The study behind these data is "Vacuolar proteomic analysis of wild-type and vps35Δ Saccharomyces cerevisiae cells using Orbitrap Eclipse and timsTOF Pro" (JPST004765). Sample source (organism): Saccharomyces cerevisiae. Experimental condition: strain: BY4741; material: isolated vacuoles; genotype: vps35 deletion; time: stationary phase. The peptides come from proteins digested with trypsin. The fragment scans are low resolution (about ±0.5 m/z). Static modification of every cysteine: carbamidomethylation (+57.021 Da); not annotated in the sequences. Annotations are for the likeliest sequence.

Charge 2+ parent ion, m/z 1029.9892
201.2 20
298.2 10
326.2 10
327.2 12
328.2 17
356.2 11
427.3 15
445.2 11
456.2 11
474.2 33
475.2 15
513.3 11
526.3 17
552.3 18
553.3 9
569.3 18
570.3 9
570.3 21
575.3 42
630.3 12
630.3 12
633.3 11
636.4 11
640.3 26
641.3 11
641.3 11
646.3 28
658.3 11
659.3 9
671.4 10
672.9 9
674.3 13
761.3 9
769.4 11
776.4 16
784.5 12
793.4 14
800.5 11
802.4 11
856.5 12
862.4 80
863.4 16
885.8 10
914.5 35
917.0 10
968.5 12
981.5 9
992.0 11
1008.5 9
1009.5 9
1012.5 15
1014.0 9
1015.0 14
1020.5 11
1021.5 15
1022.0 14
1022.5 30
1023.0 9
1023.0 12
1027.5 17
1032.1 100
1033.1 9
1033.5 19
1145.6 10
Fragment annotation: 298.2 [y_3]; 356.2 [b_3-NH3]; 456.2 [b_4-H2O]; 474.2 [b_4]; 569.3 [b_5-H2O]; 570.3 [b_5-NH3]; 575.3 [y_5]; 630.3 [a_6]; 640.3 [b_6-H2O]; 646.3 [y_6]; 658.3 [b_6]; 769.4 [b_7-NH3]; 793.4 [y_15++]; 862.4 [y_8]; 863.4 [y_8 13C]; 914.5 [b_8]; 1027.5 [b_9]; 1145.6 [y_11]
Candidates:
* ENETLAQQLAVSEANYHAA, very likely
Modifications: none; Monoisotopic mass: 2057.9654 Da; Precursor mass error: -0.8 ppm; Bonds covered: 8 of 18; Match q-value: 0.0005; Specificity: one end was not made by the enzyme; Order not shown by the fragments: E1-T4, L5-A6, A10-V11, S12-E13, N15-Y16, H17-A19